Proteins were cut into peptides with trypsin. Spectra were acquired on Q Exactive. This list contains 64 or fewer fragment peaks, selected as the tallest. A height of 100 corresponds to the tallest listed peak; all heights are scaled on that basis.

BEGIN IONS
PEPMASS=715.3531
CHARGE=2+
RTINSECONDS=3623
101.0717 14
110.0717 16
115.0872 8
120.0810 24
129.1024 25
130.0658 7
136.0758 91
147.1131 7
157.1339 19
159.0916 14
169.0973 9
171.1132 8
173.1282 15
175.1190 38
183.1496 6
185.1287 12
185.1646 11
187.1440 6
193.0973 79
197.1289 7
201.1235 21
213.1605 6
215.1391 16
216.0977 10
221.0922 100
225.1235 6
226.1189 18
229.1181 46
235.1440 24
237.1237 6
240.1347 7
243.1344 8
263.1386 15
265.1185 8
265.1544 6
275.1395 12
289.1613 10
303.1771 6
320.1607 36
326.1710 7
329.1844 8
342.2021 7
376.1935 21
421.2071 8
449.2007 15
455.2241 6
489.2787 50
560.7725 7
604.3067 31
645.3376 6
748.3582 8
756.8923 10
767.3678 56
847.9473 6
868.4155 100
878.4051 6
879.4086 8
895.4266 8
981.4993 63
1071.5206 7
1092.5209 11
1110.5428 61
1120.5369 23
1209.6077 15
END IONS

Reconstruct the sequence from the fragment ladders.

Precursor (2+) at m/z 715.3531: neutral mass 1428.692 Da.

The y-ion series, read from the C-terminus, with a start of 19.018 (water plus a proton):
y1 175.1190: +156.1012 = R
y2 289.1613: +114.0423 = N
y3 376.1935: +87.0322 = S
y4 489.2787: +113.0852 = L/I
y5 604.3067: +115.0280 = D
y6 767.3678: +163.0611 = Y
y7 868.4155: +101.0477 = T
y8 981.4993: +113.0838 = L/I
y9 1110.5428: +129.0435 = E
y10 1209.6077: +99.0649 = V
MH+ exceeds the last y ion by 220.09, corresponding to a gap, perhaps G + Y

For the b series, read from the N-terminus and start from a proton (1.007):
b2 221.0922: +220.0849 = a gap, perhaps G + Y
b3 320.1607: +99.0685 = V
b4 449.2007: +129.0400 = E

From these steps alone: {220.0849}VELTYDLSNR. I and L are not distinguished.

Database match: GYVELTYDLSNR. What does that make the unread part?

The gap of 220.0849 is GY, calculated 220.085.
Total: 1428.689 Da calculated, 1428.692 Da from the precursor.

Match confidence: 99%
Annotated peaks:
  136.0758 Y immonium
  173.1282 internal LS-CO
  175.1190 y1
  187.1440 internal LT-CO
  193.0973 a2
  197.1289 internal LT-H2O
  201.1235 internal LS
  215.1391 internal LT
  221.0922 b2
  225.1235 internal EL-H2O
  229.1181 internal VE
  235.1440 internal YV-CO
  237.1237 internal TY-CO
  243.1344 internal EL
  263.1386 internal YV
  265.1185 internal TY
  289.1613 y2
  320.1607 b3
  342.2021 internal VEL
  376.1935 y3
  421.2071 a4
  449.2007 b4
  489.2787 y4
  604.3067 y5
  767.3678 y6
  868.4155 y7
  981.4993 y8
  1110.5428 y9
  1209.6077 y10